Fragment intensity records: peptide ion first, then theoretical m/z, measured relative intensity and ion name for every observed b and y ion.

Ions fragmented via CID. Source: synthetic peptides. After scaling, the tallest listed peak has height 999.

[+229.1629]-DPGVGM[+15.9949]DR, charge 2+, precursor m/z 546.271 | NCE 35
- 175.119:83 "y(1)"
- 345.197:999 "b(1)"
- 598.340:83 "b(4)"
- 747.345:666 "y(7)"
- 917.424:83 "b(7)"

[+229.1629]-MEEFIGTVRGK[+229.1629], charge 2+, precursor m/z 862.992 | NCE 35
- 361.211:250 "b(1)"
- 376.276:230 "y(1)"
- 423.772:10 "y(6)++"
- 433.297:360 "y(2)"
- 480.314:20 "y(7)++"
- 490.253:559 "b(2)"
- 553.848:350 "y(8)++"
- 589.398:150 "y(3)"
- 618.369:490 "y(9)++"
- 619.296:989 "b(3)"
- 646.847:250 "b(9)++"
- 675.358:80 "b(10)++"
- 682.890:80 "y(10)++"
- 688.467:190 "y(4)"
- 766.364:919 "b(4)"
- 789.514:170 "y(5)"
- 846.536:999 "y(6)"
- 879.448:400 "b(5)"
- 936.470:180 "b(6)"
- 959.620:410 "y(7)"
- 1037.517:150 "b(7)"
- 1106.688:779 "y(8)"
- 1136.586:90 "b(8)"
- 1235.731:539 "y(9)"
- 1292.687:180 "b(9)"
- 1349.708:60 "b(10)"
- 1364.774:390 "y(10)"

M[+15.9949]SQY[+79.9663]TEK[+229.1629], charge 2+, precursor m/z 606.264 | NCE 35
- 235.075:100 "b(2)"
- 363.133:240 "b(3)"
- 376.276:999 "y(1)"
- 489.231:809 "y(5)++"
- 505.318:519 "y(2)"
- 532.747:110 "y(6)++"
- 707.211:80 "b(5)"
- 836.253:150 "b(6)"
- 849.396:769 "y(4)"
- 977.454:70 "y(5)"
- 1064.486:40 "y(6)"

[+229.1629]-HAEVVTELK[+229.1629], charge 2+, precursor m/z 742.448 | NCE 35
- 333.692:24 "b(4)++"
- 367.229:505 "b(1)"
- 376.276:599 "y(1)"
- 409.763:47 "y(5)++"
- 433.750:47 "b(6)++"
- 438.266:364 "b(2)"
- 459.297:24 "y(6)++"
- 489.360:729 "y(2)"
- 498.272:35 "b(7)++"
- 554.814:71 "b(8)++"
- 567.309:940 "b(3)"
- 618.402:306 "y(3)"
- 666.377:811 "b(4)"
- 719.450:905 "y(4)"
- 765.446:517 "b(5)"
- 818.518:811 "y(5)"
- 866.493:153 "b(6)"
- 917.587:681 "y(6)"
- 995.536:458 "b(7)"
- 1046.630:623 "y(7)"
- 1108.620:306 "b(8)"
- 1117.667:999 "y(8)"

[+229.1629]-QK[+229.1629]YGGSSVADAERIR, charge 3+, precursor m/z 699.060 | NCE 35
- 222.656:60 "y(3)++"
- 288.203:80 "y(2)"
- 322.696:440 "y(5)++"
- 358.229:120 "b(1)"
- 380.209:20 "y(6)++"
- 415.728:80 "y(7)++"
- 439.779:60 "b(3)++"
- 444.304:160 "y(3)"
- 465.262:20 "y(8)++"
- 468.289:80 "b(4)++"
- 496.800:80 "b(5)++"
- 508.778:100 "y(9)++"
- 540.316:120 "b(6)++"
- 552.294:180 "y(10)++"
- 573.347:40 "y(4)"
- 580.805:60 "y(11)++"
- 583.832:500 "b(7)++"
- 609.315:260 "y(12)++"
- 633.366:220 "b(8)++"
- 644.384:400 "y(5)"
- 668.885:440 "b(9)++"
- 690.847:180 "y(13)++"
- 715.487:60 "b(2)"
- 726.398:999 "b(10)++"
- 759.411:60 "y(6)"
- 761.917:120 "b(11)++"
- 826.438:500 "b(12)++"
- 830.448:100 "y(7)"
- 869.476:100 "y(14)++"
- 878.550:40 "b(3)"
- 904.489:300 "b(13)++"
- 929.516:20 "y(8)"
- 961.031:579 "b(14)++"
- 1079.625:20 "b(6)"
- 1166.657:20 "b(7)"
- 1451.789:200 "b(10)"
- 1651.869:20 "b(12)"

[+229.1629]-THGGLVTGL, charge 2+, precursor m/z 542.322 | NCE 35
- 189.123:32 "y(2)"
- 290.171:238 "y(3)"
- 291.664:111 "b(4)++"
- 331.218:16 "b(1)"
- 348.206:698 "b(5)++"
- 389.239:95 "y(4)"
- 397.740:777 "b(6)++"
- 448.264:840 "b(7)++"
- 468.277:951 "b(2)"
- 476.774:999 "b(8)++"
- 502.324:16 "y(5)"
- 525.298:63 "b(3)"
- 582.320:63 "b(4)"
- 616.366:48 "y(7)"
- 695.404:317 "b(5)"
- 794.472:936 "b(6)"
- 895.520:16 "b(7)"

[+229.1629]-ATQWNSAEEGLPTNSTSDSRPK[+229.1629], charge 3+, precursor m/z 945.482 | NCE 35
- 301.207:65 "b(1)"
- 358.734:442 "y(4)++"
- 376.276:115 "y(1)"
- 402.255:65 "b(2)"
- 459.764:49 "y(6)++"
- 473.328:295 "y(2)"
- 510.288:16 "y(7)++"
- 530.314:213 "b(3)"
- 553.804:65 "y(8)++"
- 610.825:82 "y(9)++"
- 629.430:16 "y(3)"
- 661.349:16 "y(10)++"
- 709.875:999 "y(11)++"
- 716.393:540 "b(4)"
- 766.418:49 "y(12)++"
- 794.928:360 "y(13)++"
- 830.436:262 "b(5)"
- 831.489:98 "y(5)"
- 859.450:213 "y(14)++"
- 917.468:246 "b(6)"
- 918.521:197 "y(6)"
- 923.971:147 "y(15)++"
- 959.489:33 "y(16)++"
- 988.505:229 "b(7)"
- 1003.005:49 "y(17)++"
- 1019.568:65 "y(7)"
- 1106.600:131 "y(8)"
- 1117.548:279 "b(8)"
- 1153.067:98 "y(19)++"
- 1181.559:197 "b(20)++"
- 1217.096:33 "y(20)++"
- 1220.643:82 "y(9)"
- 1230.085:49 "b(21)++"
- 1246.590:311 "b(9)"
- 1267.620:197 "y(21)++"
- 1303.612:475 "b(10)"
- 1321.691:82 "y(10)"
- 1416.696:704 "b(11)"
- 1418.744:982 "y(11)"
- 1513.748:16 "b(12)"
- 1531.828:16 "y(12)"
- 1588.849:82 "y(13)"
- 1717.892:33 "y(14)"
- 1728.839:16 "b(14)"
- 1846.934:16 "y(15)"

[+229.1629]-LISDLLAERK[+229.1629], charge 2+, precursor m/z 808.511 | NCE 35
- 343.254:230 "b(1)"
- 376.276:290 "y(1)"
- 456.338:150 "b(2)"
- 479.816:529 "y(6)++"
- 532.377:270 "y(2)"
- 537.329:40 "y(7)++"
- 543.370:60 "b(3)"
- 580.845:20 "y(8)++"
- 620.877:70 "b(9)++"
- 637.388:160 "y(9)++"
- 658.397:999 "b(4)"
- 661.419:60 "y(3)"
- 732.457:130 "y(4)"
- 771.481:160 "b(5)"
- 845.541:100 "y(5)"
- 884.565:160 "b(6)"
- 955.603:120 "b(7)"
- 958.625:819 "y(6)"
- 1073.652:90 "y(7)"
- 1084.645:250 "b(8)"
- 1160.684:300 "y(8)"
- 1240.746:190 "b(9)"
- 1273.768:240 "y(9)"

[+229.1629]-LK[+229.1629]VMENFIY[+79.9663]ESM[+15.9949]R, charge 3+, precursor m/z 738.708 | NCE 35
- 400.294:10 "b(3)++"
- 465.814:20 "b(4)++"
- 530.335:30 "b(5)++"
- 587.357:40 "b(6)++"
- 660.891:30 "b(7)++"
- 700.512:20 "b(2)"
- 708.272:20 "y(10)++"
- 717.433:999 "b(8)++"
- 838.948:30 "b(9)++"
- 894.343:10 "y(6)"
- 903.469:40 "b(10)++"
- 1020.503:10 "b(12)++"

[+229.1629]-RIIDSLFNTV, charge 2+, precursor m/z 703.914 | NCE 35
- 219.134:30 "y(2)"
- 333.177:30 "y(3)"
- 386.271:40 "b(1)"
- 407.753:40 "b(5)++"
- 464.295:90 "b(6)++"
- 480.245:20 "y(4)"
- 499.355:20 "b(2)"
- 537.829:290 "b(7)++"
- 594.851:999 "b(8)++"
- 612.439:100 "b(3)"
- 645.374:699 "b(9)++"
- 680.361:90 "y(6)"
- 727.466:649 "b(4)"
- 814.498:40 "b(5)"
- 927.582:190 "b(6)"
- 1074.651:240 "b(7)"
- 1188.694:140 "b(8)"

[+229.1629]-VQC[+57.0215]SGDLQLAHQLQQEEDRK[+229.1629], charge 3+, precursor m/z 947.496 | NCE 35
- 266.692:26 "y(2)++"
- 329.239:102 "b(1)"
- 376.276:333 "y(1)"
- 388.727:51 "y(4)++"
- 457.297:154 "b(2)"
- 517.277:51 "y(6)++"
- 532.377:692 "y(2)"
- 581.307:26 "y(7)++"
- 617.328:102 "b(3)"
- 637.849:102 "y(8)++"
- 647.404:128 "y(3)"
- 701.878:154 "y(9)++"
- 704.360:128 "b(4)"
- 719.869:102 "b(11)++"
- 761.381:128 "b(5)"
- 770.407:384 "y(10)++"
- 776.446:128 "y(4)"
- 783.898:461 "b(12)++"
- 805.926:256 "y(11)++"
- 840.440:282 "b(13)++"
- 862.468:230 "y(12)++"
- 876.408:922 "b(6)"
- 904.470:538 "b(14)++"
- 905.489:384 "y(5)"
- 926.497:666 "y(13)++"
- 968.499:77 "b(15)++"
- 983.039:999 "y(14)++"
- 989.492:128 "b(7)"
- 1033.020:51 "b(16)++"
- 1033.548:154 "y(6)"
- 1040.553:77 "y(15)++"
- 1069.064:51 "y(16)++"
- 1097.542:102 "b(17)++"
- 1112.580:154 "y(17)++"
- 1117.551:230 "b(8)"
- 1155.055:845 "b(18)++"
- 1161.606:102 "y(7)"
- 1192.595:128 "y(18)++"
- 1230.635:179 "b(9)"
- 1233.106:128 "b(19)++"
- 1256.624:230 "y(19)++"
- 1274.690:128 "y(8)"
- 1301.672:333 "b(10)"
- 1402.749:102 "y(9)"
- 1438.731:77 "b(11)"
- 1539.808:51 "y(10)"
- 1566.790:26 "b(12)"
- 1610.845:26 "y(11)"
- 1723.929:51 "y(12)"
- 1965.072:26 "y(14)"

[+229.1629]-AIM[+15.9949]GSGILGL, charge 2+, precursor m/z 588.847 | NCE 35
- 189.123:34 "y(2)"
- 301.207:34 "b(1)"
- 302.207:344 "y(3)"
- 414.291:138 "b(2)"
- 415.292:69 "y(4)"
- 472.313:103 "y(5)"
- 559.345:103 "y(6)"
- 561.327:620 "b(3)"
- 616.366:69 "y(7)"
- 705.380:69 "b(5)"
- 762.402:69 "b(6)"
- 763.402:103 "y(8)"
- 875.486:999 "b(7)"
- 876.486:413 "y(9)"
- 988.570:138 "b(8)"
- 1045.591:69 "b(9)"